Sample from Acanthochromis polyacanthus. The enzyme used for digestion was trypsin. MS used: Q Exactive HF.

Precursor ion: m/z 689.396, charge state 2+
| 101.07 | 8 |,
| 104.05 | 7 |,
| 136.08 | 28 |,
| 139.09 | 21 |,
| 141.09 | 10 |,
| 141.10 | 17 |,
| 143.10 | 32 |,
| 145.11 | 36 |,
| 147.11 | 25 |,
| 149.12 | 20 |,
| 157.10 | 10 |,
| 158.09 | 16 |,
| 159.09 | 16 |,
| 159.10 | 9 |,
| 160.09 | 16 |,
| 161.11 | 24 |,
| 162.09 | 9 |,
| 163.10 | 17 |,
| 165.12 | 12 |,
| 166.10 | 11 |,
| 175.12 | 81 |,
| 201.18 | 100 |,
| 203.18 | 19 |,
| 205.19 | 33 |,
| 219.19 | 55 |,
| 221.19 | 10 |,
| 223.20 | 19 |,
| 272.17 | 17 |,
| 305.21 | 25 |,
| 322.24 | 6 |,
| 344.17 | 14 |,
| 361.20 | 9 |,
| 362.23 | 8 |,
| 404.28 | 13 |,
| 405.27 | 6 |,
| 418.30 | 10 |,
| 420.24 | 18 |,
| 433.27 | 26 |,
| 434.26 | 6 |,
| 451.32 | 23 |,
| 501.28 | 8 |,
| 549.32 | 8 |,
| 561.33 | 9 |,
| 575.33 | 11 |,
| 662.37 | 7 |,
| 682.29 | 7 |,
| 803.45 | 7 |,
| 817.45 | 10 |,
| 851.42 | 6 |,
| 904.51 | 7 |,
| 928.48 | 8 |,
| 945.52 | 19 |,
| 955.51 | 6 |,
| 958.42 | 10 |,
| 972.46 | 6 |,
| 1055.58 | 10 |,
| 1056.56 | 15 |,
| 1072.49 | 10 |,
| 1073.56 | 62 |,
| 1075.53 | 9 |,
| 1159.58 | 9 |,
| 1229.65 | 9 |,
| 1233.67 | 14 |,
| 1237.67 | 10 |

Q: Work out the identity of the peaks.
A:
101.07	imm. Q
158.09	y(1)-NH3
159.09	imm. W
175.12	y(1)
305.21	intact tag
344.17	y(2)-NH3
361.20	y(2)
405.27	a(1)
433.27	b(1)
561.33	b(2)
575.33	y(4)
662.37	a(3)
803.45	b(4)
817.45	y(6)
904.51	b(5)
928.48	y(7)-NH3
945.52	y(7)

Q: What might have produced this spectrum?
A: (itraq8)-QQEITLWR [very strong]